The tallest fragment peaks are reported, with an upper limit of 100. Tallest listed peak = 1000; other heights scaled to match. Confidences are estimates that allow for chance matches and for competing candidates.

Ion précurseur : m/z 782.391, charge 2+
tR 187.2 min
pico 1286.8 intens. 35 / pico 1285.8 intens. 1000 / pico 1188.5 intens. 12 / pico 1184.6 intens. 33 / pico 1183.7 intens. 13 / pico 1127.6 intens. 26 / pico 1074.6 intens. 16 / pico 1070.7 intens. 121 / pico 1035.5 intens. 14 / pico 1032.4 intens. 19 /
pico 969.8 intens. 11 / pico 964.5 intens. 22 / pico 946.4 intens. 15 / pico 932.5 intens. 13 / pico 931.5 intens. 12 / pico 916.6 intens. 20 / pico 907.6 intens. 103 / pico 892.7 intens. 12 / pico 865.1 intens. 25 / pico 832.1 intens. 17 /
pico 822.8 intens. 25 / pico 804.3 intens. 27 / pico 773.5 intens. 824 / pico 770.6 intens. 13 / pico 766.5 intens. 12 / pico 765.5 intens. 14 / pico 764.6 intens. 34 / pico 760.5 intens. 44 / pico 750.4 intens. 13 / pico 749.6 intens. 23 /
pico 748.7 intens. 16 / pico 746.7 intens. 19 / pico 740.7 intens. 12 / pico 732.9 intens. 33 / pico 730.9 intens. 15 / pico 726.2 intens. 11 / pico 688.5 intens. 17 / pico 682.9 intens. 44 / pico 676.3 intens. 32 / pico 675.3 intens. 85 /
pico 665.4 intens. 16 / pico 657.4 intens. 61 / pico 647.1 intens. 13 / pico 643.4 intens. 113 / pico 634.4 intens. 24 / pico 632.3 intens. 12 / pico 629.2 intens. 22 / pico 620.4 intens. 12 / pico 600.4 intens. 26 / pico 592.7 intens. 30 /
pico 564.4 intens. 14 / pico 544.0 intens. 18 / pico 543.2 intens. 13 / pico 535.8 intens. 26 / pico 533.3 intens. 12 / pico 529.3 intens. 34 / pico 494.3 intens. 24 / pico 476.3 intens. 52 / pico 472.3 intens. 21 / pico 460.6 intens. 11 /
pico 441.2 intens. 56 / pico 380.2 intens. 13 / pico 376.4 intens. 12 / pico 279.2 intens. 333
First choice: (+229.16)-LSVAC(+57.02)FYGGTPY
ID confidence: confident
Share of listed intensity explained: 72%
Backbone bonds with an ion: 8 of 11
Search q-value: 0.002
From protein: Nucleolar RNA helicase 2 (DDX21, Q9NR30)
Protein positions: 287-298
Organism: Homo sapiens
Observed mass: 1562.767 Da
Termini: one end was not made by the enzyme
Peaks accounted for: 279.2 [y2]; 476.3 [y5-H2O]; 494.3 [y5]; 529.3 [b3]; 600.4 [b4]; 657.4 [y6]; 760.5 [b5]; 773.5 [prec-H2O 2+]; 804.3 [y7]; 907.6 [b6]; 964.5 [y8]; 1070.7 [b7]; 1127.6 [b8]; 1184.6 [b9]; 1285.8 [b10]; 1286.8 [b10 iso1]

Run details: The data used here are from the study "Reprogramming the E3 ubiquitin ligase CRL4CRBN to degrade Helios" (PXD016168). The biological source of the sample is Homo sapiens. Sample details: run type: fraction series; strain: Jurkat; material: cells; health: T-cell acute lymphoblastic leukemia cell line; time: 4 hours; tmt channels: vehicle (DMSO) x3, ALV1 1 µM, ALV2 1 µM; fraction: 12. The sample was digested using trypsin. Data were collected with CID fragmentation on Orbitrap Fusion Lumos. Expect fragment mass errors of up to 0.5 m/z.